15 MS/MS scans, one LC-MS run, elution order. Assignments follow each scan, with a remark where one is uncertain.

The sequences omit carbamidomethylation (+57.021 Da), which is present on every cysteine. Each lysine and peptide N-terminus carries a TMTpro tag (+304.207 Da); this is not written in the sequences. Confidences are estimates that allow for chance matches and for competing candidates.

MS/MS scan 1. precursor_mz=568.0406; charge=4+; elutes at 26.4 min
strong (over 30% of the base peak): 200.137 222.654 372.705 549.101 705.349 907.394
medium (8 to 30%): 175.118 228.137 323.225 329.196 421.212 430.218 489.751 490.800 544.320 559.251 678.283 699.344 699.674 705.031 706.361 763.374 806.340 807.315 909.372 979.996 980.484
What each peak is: y1 +R = 175.118 | y3^2+ +LR = 222.654 | y6^2+ +GQD = 372.705 | y7^2+ +D = 430.218 | b4^2+ = 490.800 | b9^2+ = 763.374 | y7-H2O^2+ = 421.212
Proposed sequence: GGEKEEGDDGQDLRR (prob. 0.90)
Modifications: only the fixed ones
Precursor error: -11.4 ppm
Measured neutral mass: 2268.133 Da

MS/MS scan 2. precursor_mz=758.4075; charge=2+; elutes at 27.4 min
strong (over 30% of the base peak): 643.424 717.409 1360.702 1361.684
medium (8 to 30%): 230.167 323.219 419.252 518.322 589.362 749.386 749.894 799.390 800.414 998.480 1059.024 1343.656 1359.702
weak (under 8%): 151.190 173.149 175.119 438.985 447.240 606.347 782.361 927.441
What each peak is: y1 +R = 175.119 | y8 = 799.390 | y9 +Q = 927.441 | y10 +A = 998.480 | b1 +N = 419.252 | b2 +V = 518.322 | b3 +A = 589.362 | b4 +Q = 717.409 | y8-NH3 = 782.361 | precursor-H2O^2+ = 749.386 | precursor-NH3^2+ = 749.894
Proposed sequence: NVAQPPASSQGR (prob. 0.90)
Modifications: only the fixed ones
Precursor error: -8.0 ppm
Measured neutral mass: 1514.800 Da

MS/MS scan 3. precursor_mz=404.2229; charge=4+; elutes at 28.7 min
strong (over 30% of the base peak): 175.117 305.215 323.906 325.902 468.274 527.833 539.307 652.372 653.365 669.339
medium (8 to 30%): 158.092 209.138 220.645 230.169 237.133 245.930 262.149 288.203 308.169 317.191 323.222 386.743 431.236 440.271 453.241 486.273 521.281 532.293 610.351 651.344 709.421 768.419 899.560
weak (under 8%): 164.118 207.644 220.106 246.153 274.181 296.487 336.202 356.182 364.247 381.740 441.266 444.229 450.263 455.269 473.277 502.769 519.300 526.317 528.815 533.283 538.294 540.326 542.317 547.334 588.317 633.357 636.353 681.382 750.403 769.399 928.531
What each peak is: y1 +R = 175.117 | y2 +A = 246.153 | y3 +A = 317.191 | y4 +N = 431.236 | y5 +T = 532.293 | y6 +H = 669.339 | y7 +V = 768.419 | y8^2+ +H = 453.241 | y9^2+ +V = 502.769 | y10^2+ +A = 538.294 | b1 +Y = 468.274 | b2 +A = 539.307 | b3 +A = 610.351 | b4 +V = 709.421 | b6^2+ +HV = 473.277 | y1-NH3 = 158.092 | y6-H2O = 651.344 | y7-H2O = 750.403 | y8-H2O^2+ = 444.229 | internal-AVH = 308.169 | internal-VHV = 336.202 | intact tag = 305.215
Proposed sequence: YAAVHVHTNAAR (prob. 0.99)
Modifications: only the fixed ones
Precursor error: -8.3 ppm
Measured neutral mass: 1612.862 Da

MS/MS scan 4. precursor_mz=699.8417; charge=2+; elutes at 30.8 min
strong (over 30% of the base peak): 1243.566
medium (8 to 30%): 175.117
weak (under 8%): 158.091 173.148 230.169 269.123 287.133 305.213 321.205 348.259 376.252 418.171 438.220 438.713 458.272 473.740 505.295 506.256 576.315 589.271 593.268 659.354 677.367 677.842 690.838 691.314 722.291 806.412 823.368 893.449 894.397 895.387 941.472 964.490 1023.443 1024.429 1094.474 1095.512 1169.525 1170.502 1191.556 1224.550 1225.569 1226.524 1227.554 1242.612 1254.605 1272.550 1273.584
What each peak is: y1 +R = 175.117 | y8 = 894.397 | y9 +E = 1023.443 | b1 +A = 376.252 | b2 +E = 505.295 | b8 = 1095.512 | b9 +E = 1224.550 | y1-NH3 = 158.091 | y2-NH3 = 287.133 | b5-H2O = 806.412 | a1 = 348.259 | precursor-H2O^2+ = 690.838 | intact tag = 305.213
Proposed sequence: AEM[Oxidation]TAAAEER (prob. 0.90)
Modifications: oxidation on M3
Precursor error: -6.6 ppm
Measured neutral mass: 1397.669 Da

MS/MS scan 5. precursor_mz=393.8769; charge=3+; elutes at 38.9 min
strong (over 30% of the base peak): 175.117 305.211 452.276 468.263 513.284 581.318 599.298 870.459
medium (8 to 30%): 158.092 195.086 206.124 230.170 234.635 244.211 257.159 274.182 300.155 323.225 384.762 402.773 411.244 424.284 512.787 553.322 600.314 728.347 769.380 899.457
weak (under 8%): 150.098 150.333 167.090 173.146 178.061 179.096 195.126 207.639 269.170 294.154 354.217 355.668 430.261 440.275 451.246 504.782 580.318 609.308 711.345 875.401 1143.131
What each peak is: y1 +R = 175.117 | y2 +V = 274.182 | y3 +H = 411.244 | y3^2+ = 206.124 | y4 +G = 468.263 | y4^2+ = 234.635 | y5 +M = 599.298 | y5^2+ = 300.155 | y6 +E = 728.347 | b1 +F = 452.276 | b2 +E = 581.318 | b4 +MG = 769.380 | y1-NH3 = 158.092 | y2-NH3 = 257.159 | y6-H2O^2+ = 355.668 | a1 = 424.284 | a2 = 553.322 | internal-GH-CO = 167.090 | internal-GH = 195.086 | internal-GHV = 294.154 | intact tag = 305.211
Proposed sequence: FEMGHVR (prob. 0.99)
Modifications: only the fixed ones
Precursor error: -8.7 ppm
Measured neutral mass: 1178.609 Da

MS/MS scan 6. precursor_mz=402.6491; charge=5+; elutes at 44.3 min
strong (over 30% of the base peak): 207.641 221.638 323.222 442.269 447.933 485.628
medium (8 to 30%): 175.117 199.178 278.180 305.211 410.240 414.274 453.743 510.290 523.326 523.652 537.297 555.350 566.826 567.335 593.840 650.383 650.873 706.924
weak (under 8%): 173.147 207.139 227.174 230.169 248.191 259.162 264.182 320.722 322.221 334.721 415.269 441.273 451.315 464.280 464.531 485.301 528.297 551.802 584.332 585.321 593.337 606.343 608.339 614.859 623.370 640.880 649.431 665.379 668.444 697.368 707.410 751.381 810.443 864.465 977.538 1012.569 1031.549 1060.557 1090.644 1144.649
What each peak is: y1 +R = 175.117 | y5 = 555.350 | y5^2+ = 278.180 | y6 +I = 668.444 | y6^2+ = 334.721 | b1 +H = 442.269 | b1^2+ = 221.638 | b9^2+ = 614.859 | a1 = 414.274 | intact tag = 305.211
Proposed sequence: HSAALPSFLLILPGIR (prob. 0.45)
Measured neutral mass: 2008.209 Da

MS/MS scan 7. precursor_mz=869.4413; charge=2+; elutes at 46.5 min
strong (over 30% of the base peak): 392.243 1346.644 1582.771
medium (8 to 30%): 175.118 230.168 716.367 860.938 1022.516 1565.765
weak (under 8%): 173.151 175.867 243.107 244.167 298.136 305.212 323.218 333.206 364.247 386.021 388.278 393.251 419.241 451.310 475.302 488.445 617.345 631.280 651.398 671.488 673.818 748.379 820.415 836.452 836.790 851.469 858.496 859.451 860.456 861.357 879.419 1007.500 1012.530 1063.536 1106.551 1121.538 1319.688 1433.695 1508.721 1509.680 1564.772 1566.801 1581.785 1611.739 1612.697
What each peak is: y1 +R = 175.118 | y3 +LM = 419.241 | y6 +PAE = 716.367 | y7 +Y = 879.419 | y8 +Q = 1007.500 | y9 +N = 1121.538 | y11 +PQ = 1346.644 | y11^2+ = 673.818 | b1 +S = 392.243 | b3 +PQ = 617.345 | b5 +NQ = 859.451 | b6 +Y = 1022.516 | a1 = 364.247 | precursor-H2O^2+ = 860.456 | precursor-NH3^2+ = 860.938 | internal-PAE = 298.136 | internal-PQNQY = 631.280 | intact tag = 305.212
Proposed sequence: SPQNQYPAELMR (prob. 0.99)
Modifications: only the fixed ones
Precursor error: -9.2 ppm
Measured neutral mass: 1736.868 Da

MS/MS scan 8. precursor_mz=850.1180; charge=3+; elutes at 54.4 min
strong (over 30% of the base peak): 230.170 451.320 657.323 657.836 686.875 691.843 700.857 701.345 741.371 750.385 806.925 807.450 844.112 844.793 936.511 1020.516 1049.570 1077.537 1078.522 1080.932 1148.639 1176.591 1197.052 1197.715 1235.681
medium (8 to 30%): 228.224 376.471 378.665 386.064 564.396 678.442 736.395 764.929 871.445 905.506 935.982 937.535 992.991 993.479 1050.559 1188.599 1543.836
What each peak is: y1 +K = 451.320 | y2 +I = 564.396 | y3 +N = 678.442 | y11^2+ = 764.929 | b5 = 905.506 | b6 +D = 1020.516 | b7 +G = 1077.537 | b8 +V = 1176.591 | b9^2+ +H = 657.323 | b10^2+ +S = 700.857 | b11^2+ +V = 750.385 | b12^2+ +I = 806.925 | b13^2+ +E = 871.445 | b14^2+ +E = 935.982 | b15^2+ +N = 992.991 | y16-H2O^2+ = 1049.570 | b10-H2O^2+ = 691.843 | b11-H2O^2+ = 741.371 | precursor-H2O^3+ = 844.112
Proposed sequence: QLTEEDGVHSVIEENIK (prob. 0.99)
Modifications: only the fixed ones
Precursor error: -13.9 ppm
Measured neutral mass: 2547.332 Da

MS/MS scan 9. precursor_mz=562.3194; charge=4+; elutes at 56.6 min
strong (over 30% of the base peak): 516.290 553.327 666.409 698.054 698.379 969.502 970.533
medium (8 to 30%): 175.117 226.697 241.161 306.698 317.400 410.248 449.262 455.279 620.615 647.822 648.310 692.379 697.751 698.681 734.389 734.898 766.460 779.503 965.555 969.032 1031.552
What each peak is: y4^2+ = 410.248 | y6^2+ +PD = 516.290 | y10^2+ = 734.389 | b2 +TF = 553.327 | b3 +I = 666.409 | b6 +IGE = 965.555
Proposed sequence: TFIIGELHPDDRPK (prob. 0.90)
Modifications: only the fixed ones
Precursor error: -10.3 ppm
Measured neutral mass: 2245.248 Da

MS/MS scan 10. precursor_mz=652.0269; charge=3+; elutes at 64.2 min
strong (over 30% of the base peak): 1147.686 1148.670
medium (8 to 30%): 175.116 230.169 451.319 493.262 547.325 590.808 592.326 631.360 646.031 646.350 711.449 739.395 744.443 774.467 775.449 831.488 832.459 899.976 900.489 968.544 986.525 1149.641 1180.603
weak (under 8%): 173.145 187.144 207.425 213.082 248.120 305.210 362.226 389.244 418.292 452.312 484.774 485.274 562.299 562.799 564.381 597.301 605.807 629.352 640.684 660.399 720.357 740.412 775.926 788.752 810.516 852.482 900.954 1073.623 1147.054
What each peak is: y1 +K = 451.319 | y5 = 986.525 | y6^2+ +H = 562.299 | b1 +L = 418.292 | b2 +E = 547.325 | b4 +RQ = 831.488 | b5 +H = 968.544 | b5^2+ = 484.774 | precursor-H2O^3+ = 646.031 | precursor-NH3^3+ = 646.350 | intact tag = 305.210 | y6^2+ isotope = 562.799
Proposed sequence: LERQHWTM[Oxidation]TK (prob. 0.90)
Modifications: oxidation on M8
Precursor error: -8.3 ppm
Measured neutral mass: 1953.059 Da

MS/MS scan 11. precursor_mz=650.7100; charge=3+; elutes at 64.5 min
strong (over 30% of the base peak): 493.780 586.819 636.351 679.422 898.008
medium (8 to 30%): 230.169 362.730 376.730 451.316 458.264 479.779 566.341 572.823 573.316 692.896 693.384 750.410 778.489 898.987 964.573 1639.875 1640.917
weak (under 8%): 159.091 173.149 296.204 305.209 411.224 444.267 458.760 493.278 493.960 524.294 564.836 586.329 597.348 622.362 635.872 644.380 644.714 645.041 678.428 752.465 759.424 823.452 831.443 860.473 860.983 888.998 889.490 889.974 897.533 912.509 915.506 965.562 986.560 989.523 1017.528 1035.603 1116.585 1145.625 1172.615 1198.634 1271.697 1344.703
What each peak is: y1 +K = 451.316 | y2 +D = 566.341 | y3 +L = 679.422 | y5^2+ +HA = 444.267 | y7^2+ +IQ = 564.836 | b9 = 1271.697 | b9^2+ = 636.351 | b10^2+ +L = 692.896 | b11^2+ +D = 750.410 | precursor-H2O^3+ = 644.714 | precursor-NH3^3+ = 645.041
Proposed sequence: EGFLAIQHALDK (prob. 0.85)
Modifications: only the fixed ones
Precursor error: -7.7 ppm
Measured neutral mass: 1949.108 Da

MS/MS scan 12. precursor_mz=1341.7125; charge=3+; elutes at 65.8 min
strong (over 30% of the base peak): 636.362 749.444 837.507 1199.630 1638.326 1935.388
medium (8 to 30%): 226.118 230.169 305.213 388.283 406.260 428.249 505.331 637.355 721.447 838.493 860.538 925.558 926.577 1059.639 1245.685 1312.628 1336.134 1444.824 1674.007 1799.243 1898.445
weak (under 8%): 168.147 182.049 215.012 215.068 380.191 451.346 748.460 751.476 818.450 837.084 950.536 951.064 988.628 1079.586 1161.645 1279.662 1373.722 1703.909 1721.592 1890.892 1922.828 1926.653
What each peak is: y4 = 428.249 | y5 +K = 860.538 | y6 +Q = 988.628 | y7 +A = 1059.639 | y9 +GE = 1245.685 | y11 +AQ = 1444.824 | b1 +T = 406.260 | b2 +V = 505.331 | b3 +M = 636.362 | b4 +I = 749.444 | b10 = 1674.007 | b10^2+ = 837.507 | b14^2+ = 1079.586 | internal-PQ = 226.118 | internal-PGPQ = 380.191 | intact tag = 305.213
Proposed sequence: TVMIPGPQLKPEEEYEEAQGEAQKPQLA (prob. 0.90)
Modifications: only the fixed ones
Precursor error: -8.3 ppm
Measured neutral mass: 4022.116 Da

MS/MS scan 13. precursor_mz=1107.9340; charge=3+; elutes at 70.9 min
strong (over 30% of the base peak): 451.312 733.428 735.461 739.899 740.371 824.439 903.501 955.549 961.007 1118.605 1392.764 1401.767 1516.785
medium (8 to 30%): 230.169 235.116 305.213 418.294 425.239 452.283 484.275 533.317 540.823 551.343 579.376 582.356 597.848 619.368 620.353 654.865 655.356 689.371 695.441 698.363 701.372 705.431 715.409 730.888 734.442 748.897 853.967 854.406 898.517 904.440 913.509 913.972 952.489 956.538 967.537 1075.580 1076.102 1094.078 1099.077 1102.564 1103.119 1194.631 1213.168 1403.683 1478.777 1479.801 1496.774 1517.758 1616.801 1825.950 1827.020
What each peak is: y1 +K = 451.312 | y2 +Q = 579.376 | y4 +GV = 735.461 | y5 +Y = 898.517 | y6 +G = 955.549 | y7 +Y = 1118.605 | y10 +PSV = 1401.767 | y10^2+ = 701.372 | y11 +D = 1516.785 | y14 +PLV = 1825.950 | y14^2+ = 913.509 | b1 +I = 418.294 | b2 +D = 533.317 | b3 +S = 620.353 | b4 +I = 733.428 | b6 +PH = 967.537 | b6^2+ = 484.275 | b7^2+ +L = 540.823 | b8^2+ +N = 597.848 | b9^2+ +N = 654.865 | b10^2+ +S = 698.363 | b11 +T = 1496.774 | b11^2+ = 748.897 | b13^2+ +PL = 853.967 | b14^2+ +V = 903.501 | b15^2+ +D = 961.007 | b10-H2O^2+ = 689.371 | b11-H2O = 1478.777 | b11-NH3 = 1479.801 | b11-H2O^2+ = 739.899 | b11-NH3^2+ = 740.371 | b15-NH3^2+ = 952.489 | b18-NH3^2+ = 1094.078 | internal-PH = 235.116 | internal-PLVD = 425.239 | intact tag = 305.213
Proposed sequence: IDSIPHLNNSTPLVDPSVYGYGVQK (prob. 0.99)
Modifications: only the fixed ones
Precursor error: -3.0 ppm
Measured neutral mass: 3320.780 Da

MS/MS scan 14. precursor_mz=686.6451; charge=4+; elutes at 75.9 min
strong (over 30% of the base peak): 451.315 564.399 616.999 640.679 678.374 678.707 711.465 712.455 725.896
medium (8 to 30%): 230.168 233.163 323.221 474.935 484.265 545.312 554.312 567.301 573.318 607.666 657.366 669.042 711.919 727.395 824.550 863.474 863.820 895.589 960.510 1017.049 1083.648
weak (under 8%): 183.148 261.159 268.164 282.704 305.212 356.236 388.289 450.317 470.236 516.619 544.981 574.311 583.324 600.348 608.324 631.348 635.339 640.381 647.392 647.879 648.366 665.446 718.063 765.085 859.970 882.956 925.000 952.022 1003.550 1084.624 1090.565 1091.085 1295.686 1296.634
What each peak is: y1 +K = 451.315 | y2 +L = 564.399 | y2^2+ = 282.704 | y3 +F = 711.465 | y3^2+ = 356.236 | y4 +I = 824.550 | y5 +A = 895.589 | y7 +GM = 1083.648 | y9^2+ +PL = 647.392 | b2 +FD = 567.301 | b11^2+ = 925.000 | b12^3+ +A = 640.679 | b13^3+ +I = 678.374 | b14^3+ +F = 727.395 | b12-NH3^2+ = 952.022 | internal-PLG = 268.164 | internal-PLGMA = 470.236 | internal-PLGMAI = 583.324 | intact tag = 305.212 | b13^3+ isotope = 678.707
Proposed sequence: FDLSKNHPLGMAIFLK (prob. 0.90)
Modifications: only the fixed ones
Precursor error: -20.5 ppm
Measured neutral mass: 2742.551 Da

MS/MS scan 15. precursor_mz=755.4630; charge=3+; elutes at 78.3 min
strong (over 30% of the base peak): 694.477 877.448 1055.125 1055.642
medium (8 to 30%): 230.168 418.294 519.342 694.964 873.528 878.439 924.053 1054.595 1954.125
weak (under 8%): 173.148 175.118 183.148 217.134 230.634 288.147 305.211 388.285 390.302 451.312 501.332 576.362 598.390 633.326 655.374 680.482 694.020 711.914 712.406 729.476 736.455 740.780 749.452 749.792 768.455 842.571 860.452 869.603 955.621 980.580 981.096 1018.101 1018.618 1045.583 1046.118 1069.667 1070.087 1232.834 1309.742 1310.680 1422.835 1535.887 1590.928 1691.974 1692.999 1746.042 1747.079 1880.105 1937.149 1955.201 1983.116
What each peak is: y1 +R = 175.118 | y6 = 633.326 | y8 +PF = 877.448 | y9 +K = 1309.742 | y9^2+ = 655.374 | y10 +L = 1422.835 | y10^2+ = 711.914 | y11 +I = 1535.887 | y11^2+ = 768.455 | y13 +PL = 1746.042 | y13^2+ = 873.528 | y14^2+ +T = 924.053 | b1 +L = 418.294 | b2 +T = 519.342 | b4 +PL = 729.476 | b5 +I = 842.571 | b7^2+ +LK = 694.477 | b2-H2O = 501.332 | b3-H2O = 598.390 | a1 = 390.302 | precursor-H2O^3+ = 749.452 | precursor-NH3^3+ = 749.792 | internal-PLILK = 869.603 | intact tag = 305.211
Proposed sequence: LTPLILKPFGNSISR (prob. 0.99)
Modifications: only the fixed ones
Precursor error: -10.7 ppm
Measured neutral mass: 2263.367 Da

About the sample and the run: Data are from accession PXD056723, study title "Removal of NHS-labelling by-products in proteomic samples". The study covers Homo sapiens and Bos taurus. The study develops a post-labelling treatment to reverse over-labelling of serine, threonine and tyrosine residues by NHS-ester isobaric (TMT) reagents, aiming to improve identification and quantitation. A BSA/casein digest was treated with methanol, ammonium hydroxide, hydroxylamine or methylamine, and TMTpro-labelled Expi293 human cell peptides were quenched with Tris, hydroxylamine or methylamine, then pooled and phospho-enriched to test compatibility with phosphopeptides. Tryptic digests labelled with TMTpro, quenched/treated with Tris, hydroxylamine or methylamine (or methanol, ammonium hydroxide for protein mix, 3 h); channels pooled and phosphopeptides enriched with magnetic Zr IMAC beads; LC-MS/MS on Orbitrap Ascend. Sample details: strain: Expi293; material: cell line tryptic peptides; treatment: Tris quench. Proteins were proteolysed with trypsin. Acquisition details: instrument Orbitrap Ascend, fragmentation HCD.